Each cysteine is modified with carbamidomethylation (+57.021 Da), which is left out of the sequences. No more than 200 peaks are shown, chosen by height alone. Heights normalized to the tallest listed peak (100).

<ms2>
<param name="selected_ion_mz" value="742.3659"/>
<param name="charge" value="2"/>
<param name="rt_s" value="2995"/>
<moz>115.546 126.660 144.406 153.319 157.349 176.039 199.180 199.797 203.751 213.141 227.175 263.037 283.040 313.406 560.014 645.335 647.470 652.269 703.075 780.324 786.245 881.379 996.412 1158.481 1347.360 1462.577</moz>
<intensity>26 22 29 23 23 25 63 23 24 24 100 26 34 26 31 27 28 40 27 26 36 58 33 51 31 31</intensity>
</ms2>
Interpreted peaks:
- 199.180: a2
- 227.175: b2
- 652.269: y5
- 780.324: y6
- 881.379: y7
- 1158.481: y9
Best hit: LLVYNTQTDTCR (90%)
Mods: only the fixed ones
Elemental formula: C62H102N18O22S
Theoretical neutral mass: 1482.7137 Da
Share of listed intensity explained: 38%
Bond coverage: 5 of 11
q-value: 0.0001
From protein: Golgi reassembly stacking protein 1a (GORASP1, A0A671Y6Z9)
Position in protein: 163-174
Residues whose order the peaks leave open: Y4-N5, T8-R12

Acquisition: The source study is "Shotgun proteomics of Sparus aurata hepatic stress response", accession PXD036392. Sample: Sparus aurata. Liver proteins extracted in urea/thiourea/CHAPS, cleaned up, SP3 digestion with Trypsin/LysC; 500 ng peptides on nanoLC (50 cm C18 EASY-Spray) coupled to Q Exactive, positive-mode DDA top-10 HCD, label-free. Recorded for this sample: material: liver; trial: net handling; time: 45 days. Digestion of the proteins employed trypsin. Acquisition was done on Q Exactive.